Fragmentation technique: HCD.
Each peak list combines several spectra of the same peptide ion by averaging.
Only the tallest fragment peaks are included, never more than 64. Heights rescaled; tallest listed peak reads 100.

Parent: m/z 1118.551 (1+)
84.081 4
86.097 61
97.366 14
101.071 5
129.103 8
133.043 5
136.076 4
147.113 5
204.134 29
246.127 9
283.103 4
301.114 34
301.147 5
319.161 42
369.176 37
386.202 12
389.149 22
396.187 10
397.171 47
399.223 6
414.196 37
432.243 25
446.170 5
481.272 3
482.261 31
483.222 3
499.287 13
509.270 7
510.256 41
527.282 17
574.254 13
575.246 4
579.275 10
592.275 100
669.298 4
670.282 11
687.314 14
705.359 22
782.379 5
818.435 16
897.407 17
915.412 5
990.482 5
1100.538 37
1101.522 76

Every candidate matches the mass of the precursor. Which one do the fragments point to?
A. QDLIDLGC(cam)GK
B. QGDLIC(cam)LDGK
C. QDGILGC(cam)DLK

Answer: B

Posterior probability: 0.99
Fragment matches: 84.08 is imm(K-NH3), 86.10 is imm(L/I), 101.07 is a1+, 129.10 is y1-H2O+, 133.04 is imm(C(cam)), 147.11 is y1+, 204.13 is y2+, 301.11 is b3+, 301.15 is y3-H2O+, 319.16 is y3+, 386.20 is a4+, 389.15 is int(C(cam)LD), 399.22 is int(GDLI), 414.20 is b4+, 432.24 is y4+, 446.17 is int(C(cam)LDG), 499.29 is a5+, 509.27 is b5-H2O+, 510.26 is b5-NH3+, 527.28 is b5+, 575.25 is y5-NH3+, 592.28 is y5+, 669.30 is b6-H2O+, 670.28 is b6-NH3+, 687.31 is b6+, 705.36 is y6+, 782.38 is b7-H2O+, 818.44 is y7+, 897.41 is b8-H2O+, 990.48 is y9+, 1100.54 is prec-H2O+, 1101.52 is prec-NH3+